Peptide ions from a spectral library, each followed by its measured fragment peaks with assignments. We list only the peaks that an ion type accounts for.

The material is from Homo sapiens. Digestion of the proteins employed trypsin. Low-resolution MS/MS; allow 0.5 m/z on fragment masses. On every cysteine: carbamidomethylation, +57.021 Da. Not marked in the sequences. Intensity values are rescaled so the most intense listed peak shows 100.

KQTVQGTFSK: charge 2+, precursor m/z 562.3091
234.1 4 y2
240.1 3 b2-17
381.1 5 y3
489.2 17 b9^2 or y9-18^2
539.4 17 y5
553.0 100 precursor-18^2
650.2 7 y6-17
667.3 10 y6
766.4 10 y7
767.5 3 y7 M+1
862.5 8 a8
867.4 41 y8
868.5 15 y8 M+1
890.4 6 b8
959.5 3 b9-18
960.6 4 b9-17
977.5 10 b9
978.4 16 y9-17
979.4 8 y9-17 M+1
995.5 29 y9
996.5 13 y9 M+1
Certainty: 99%

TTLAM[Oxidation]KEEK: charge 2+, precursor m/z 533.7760
175.0 6 a2
258.1 23 y2-18 or y4-18^2
276.1 28 y2
298.2 16 b3-18
359.3 5 a4
405.2 9 y3
432.9 69 y7^2
483.4 29 y8^2
524.5 100 precursor-18^2
680.4 18 y5
681.4 8 y5 M+1
733.5 7 y6-18
751.4 43 y6
752.5 18 y6 M+1
773.4 9 b7-18
791.4 46 b7
792.4 18 b7 M+1
864.5 30 y7
865.5 16 y7 M+1
920.6 13 b8
921.6 8 b8 M+1
Certainty: 99%

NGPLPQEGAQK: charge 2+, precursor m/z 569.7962
365.3 11 b4-17
379.2 26 y7^2
484.3 36 y9^2
512.8 16 y10^2
560.5 46 precursor-18^2
660.4 4 y6
719.4 11 b7-17
757.4 100 y7
758.4 16 y7 M+1
975.4 4 b10-17
Certainty: 99%